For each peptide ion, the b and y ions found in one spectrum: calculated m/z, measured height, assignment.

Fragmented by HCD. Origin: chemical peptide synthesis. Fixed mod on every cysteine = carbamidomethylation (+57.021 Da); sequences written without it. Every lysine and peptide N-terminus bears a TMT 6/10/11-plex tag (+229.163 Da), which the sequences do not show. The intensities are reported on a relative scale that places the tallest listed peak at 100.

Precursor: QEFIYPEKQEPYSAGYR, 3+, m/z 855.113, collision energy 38
120.081	8	imm F
175.119	45	y1+
338.182	4	y2+
358.229	49	b1+
395.204	8	y3+
466.241	11	y4+
487.271	83	b2+
553.273	15	y5+
634.340	100	b3+
714.378	28	y10++
716.336	5	y6+
747.424	97	b4+
778.899	3	y11++
811.453	15	b9++
813.389	88	y7+
827.425	48	y12++
875.974	26	b10++
908.957	25	y13++
910.487	46	b5+
942.432	17	y8+
965.499	6	y14++
1006.032	5	b12++
1039.033	9	y15++
1049.548	5	b13++
1070.490	18	y9+
1103.555	9	y16++
1113.578	5	b15++
1136.583	9	b7+
1195.109	10	b16++
1427.748	7	y10+
1556.791	3	y11+
1653.843	21	y12+
1816.907	5	y13+

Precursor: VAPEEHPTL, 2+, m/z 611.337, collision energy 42
132.102	3	y1+
233.150	43	y2+
329.239	63	b1+
330.202	35	y3+
400.276	100	b2+
446.740	20	b6++
467.261	1	y4+
495.266	1	b7++
497.328	4	b3+
545.790	1	b8++
626.371	47	b4+
755.414	74	b5+
892.473	8	b6+

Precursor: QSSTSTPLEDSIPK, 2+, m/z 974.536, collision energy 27
358.229	11	b1+
376.276	2	y1+
445.261	5	b2+
473.328	100	y2+
532.293	4	b3+
586.413	3	y3+
633.341	4	b4+
673.445	19	y4+
720.373	5	b5+
788.472	4	y5+
821.420	15	b6+
917.514	1	y6+
1031.557	1	b8+
1127.651	6	y8+
1160.600	2	b9+
1275.627	6	b10+
1362.659	2	b11+
1475.743	4	b12+

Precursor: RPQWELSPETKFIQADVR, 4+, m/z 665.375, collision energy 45
175.119	37	y1+
193.639	2	b1++
274.187	100	y2+
306.195	3	b3++
386.271	8	b1+
389.214	2	y3+
399.235	2	b4++
460.251	2	y4+
463.756	26	b5++
483.324	5	b2+
520.298	7	b6++
563.814	9	b7++
588.310	5	y5+
604.345	7	b11+++
611.383	3	b3+
653.368	3	b12+++
653.888	1	y9++
676.862	3	b9++
701.394	5	y6+
727.385	1	b10++
766.935	3	y11++
797.462	2	b4+
810.451	2	y12++
848.462	8	y7+
906.014	2	b11++
926.505	10	b5+
1039.589	3	b6+
1126.621	5	b7+
1352.716	2	b9+
1453.764	2	b10+

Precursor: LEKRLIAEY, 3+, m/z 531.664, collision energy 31
182.081	100	y1+
311.124	14	y2+
343.254	26	b1+
415.281	33	b3++
472.297	98	b2+
493.332	19	b4++
561.348	69	y7++
625.869	17	y8++
641.934	19	b7++
706.456	33	b8++

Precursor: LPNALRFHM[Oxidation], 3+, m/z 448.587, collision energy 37
166.053	20	y1+
303.112	4	y2+
343.254	100	b1+
440.307	3	b2+
447.790	80	b6++
450.181	2	y3+
501.253	3	y8++
521.324	17	b7++
554.350	36	b3+
589.853	11	b8++
606.282	3	y4+
625.387	21	b4+
719.366	3	y5+
738.471	9	b5+
790.403	2	y6+
904.446	1	y7+
1041.641	2	b7+

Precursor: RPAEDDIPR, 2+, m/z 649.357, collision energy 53
175.119	100	y1+
272.172	56	y2+
385.256	56	y3+
386.271	36	b1+
399.719	33	b5++
457.232	21	b6++
500.283	11	y4+
683.404	5	b4+
798.431	16	b5+
912.442	7	y8+
913.458	27	b6+

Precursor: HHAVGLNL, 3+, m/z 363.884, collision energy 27
132.102	7	y1+
252.648	22	b2++
288.166	32	b3++
337.700	15	b4++
366.211	100	b5++
422.753	9	b6++
479.775	15	b7++
504.288	6	b2+
575.325	5	b3+
674.394	1	b4+
731.415	3	b5+